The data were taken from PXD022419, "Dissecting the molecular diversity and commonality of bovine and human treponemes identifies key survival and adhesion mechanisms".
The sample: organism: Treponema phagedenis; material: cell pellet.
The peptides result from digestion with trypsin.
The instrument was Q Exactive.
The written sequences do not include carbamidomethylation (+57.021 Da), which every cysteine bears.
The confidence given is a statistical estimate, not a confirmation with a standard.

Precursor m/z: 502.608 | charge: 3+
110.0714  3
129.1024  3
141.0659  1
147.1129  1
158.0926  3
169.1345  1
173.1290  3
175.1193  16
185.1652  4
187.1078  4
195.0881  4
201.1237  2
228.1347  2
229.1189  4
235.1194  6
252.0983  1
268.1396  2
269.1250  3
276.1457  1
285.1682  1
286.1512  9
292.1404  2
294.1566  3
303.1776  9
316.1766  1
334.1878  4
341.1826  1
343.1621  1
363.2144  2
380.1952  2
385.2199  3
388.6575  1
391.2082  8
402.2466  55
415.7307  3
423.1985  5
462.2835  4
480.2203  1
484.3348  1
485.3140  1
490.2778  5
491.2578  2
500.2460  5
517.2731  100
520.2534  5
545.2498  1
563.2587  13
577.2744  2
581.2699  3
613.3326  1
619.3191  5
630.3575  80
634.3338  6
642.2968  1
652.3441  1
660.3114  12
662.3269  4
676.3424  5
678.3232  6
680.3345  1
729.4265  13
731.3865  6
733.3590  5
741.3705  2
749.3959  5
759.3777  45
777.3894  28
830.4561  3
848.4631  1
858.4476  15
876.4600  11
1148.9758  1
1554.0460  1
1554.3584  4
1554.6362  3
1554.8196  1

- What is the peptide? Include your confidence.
  VPHGVEGTVIDVQR
How sure: very high, 99%

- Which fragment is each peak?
  517.2731: y(4) | 630.3575: y(5) | 402.2466: y(3) | 759.3777: b(8)-H2O | 777.3894: b(8) | 175.1193: y(1) | 858.4476: b(9)-H2O | 729.4265: y(6) | 876.4600: b(9) | 303.1776: y(2) | 286.1512: y(2)-NH3 | 391.2082: b(4) | 235.1194: int PH | 619.3191: b(6) | 490.2778: b(5) | 676.3424: b(7) | 500.2460: y(4)-NH3 | 749.3959: a(8) | 520.2534: int PHGVE | 423.1985: int HGVE | 334.1878: b(3) | 462.2835: a(5) | 229.1189: int VE | 195.0881: int HG | 110.0714: Imm-H | 158.0926: y(1)-NH3 | 385.2199: y(3)-NH3 | 294.1566: int HGV | 173.1290: int TV-CO | 292.1404: int PHG | 577.2744: int PHGVEG | 228.1347: int VQ | 201.1237: int TV | 363.2144: a(4) | 380.1952: b(8)-H2O++ | 343.1621: int DVQ | 316.1766: b(3)-H2O | 613.3326: y(5)-NH3 | 848.4631: a(9) | 285.1682: y(2)-H2O | 169.1345: a(2)

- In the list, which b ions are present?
  b3, b4, b5, b6, b7, b8 and b9.

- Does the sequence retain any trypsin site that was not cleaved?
  No site was missed.

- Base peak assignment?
  The peak at m/z 517.2731 belongs to y(4), i.e. the last 4 residues (DVQR), charge 1+.

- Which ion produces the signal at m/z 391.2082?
  Ion b(4) is the peak at m/z 391.2082: the first 4 residues (VPHG), charge 1+.